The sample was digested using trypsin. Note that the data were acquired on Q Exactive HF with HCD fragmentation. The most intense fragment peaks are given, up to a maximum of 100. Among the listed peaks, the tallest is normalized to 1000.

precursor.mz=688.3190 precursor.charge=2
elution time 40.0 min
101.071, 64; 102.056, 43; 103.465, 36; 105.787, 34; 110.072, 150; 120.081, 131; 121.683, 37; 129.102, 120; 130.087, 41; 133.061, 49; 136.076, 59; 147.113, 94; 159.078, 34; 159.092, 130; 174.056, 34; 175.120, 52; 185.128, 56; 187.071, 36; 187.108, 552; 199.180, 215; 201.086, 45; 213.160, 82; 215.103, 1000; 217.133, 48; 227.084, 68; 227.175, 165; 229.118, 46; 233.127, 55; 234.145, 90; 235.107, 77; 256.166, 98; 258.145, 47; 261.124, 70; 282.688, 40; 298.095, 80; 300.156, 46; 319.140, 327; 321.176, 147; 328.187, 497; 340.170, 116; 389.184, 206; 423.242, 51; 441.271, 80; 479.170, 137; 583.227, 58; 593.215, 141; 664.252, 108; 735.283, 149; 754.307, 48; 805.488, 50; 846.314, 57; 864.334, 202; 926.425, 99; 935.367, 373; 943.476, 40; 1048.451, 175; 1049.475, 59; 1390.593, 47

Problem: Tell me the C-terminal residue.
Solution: Tyrosine, Y.

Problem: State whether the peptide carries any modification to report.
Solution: Yes. Reportable: carbamidomethylation on C10.

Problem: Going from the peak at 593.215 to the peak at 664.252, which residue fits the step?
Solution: Observed difference: 71.037. Matching residue: alanine (A). Residue mass: 71.037.

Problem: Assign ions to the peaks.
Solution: 319.140 (y2 +HY), 479.170 (y3 +C(cam)), 593.215 (y4 +N), 664.252 (y5 +A), 735.283 (y6 +A), 864.334 (y7 +E), 935.367 (y8 +A), 1048.451 (y9 +L), 215.103 (b2 +DV), 328.187 (b3 +L), 441.271 (b4 +L), 846.314 (y7-18), 187.108 (a2), 185.128 (internal LA), 199.180 (internal LL-28), 201.086 (internal AE), 213.160 (internal VL), 227.175 (internal LL), 298.095 (internal C(cam)H), 102.056 (immonium E), 110.072 (immonium H), 136.076 (immonium Y)

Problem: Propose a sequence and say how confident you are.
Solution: DVLLAEAANC(cam)HY (confidence 0.99)

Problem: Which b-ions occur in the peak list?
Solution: b2, b3 and b4.

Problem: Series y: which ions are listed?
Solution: y2, y3, y4, y5, y6, y7, y8 and y9.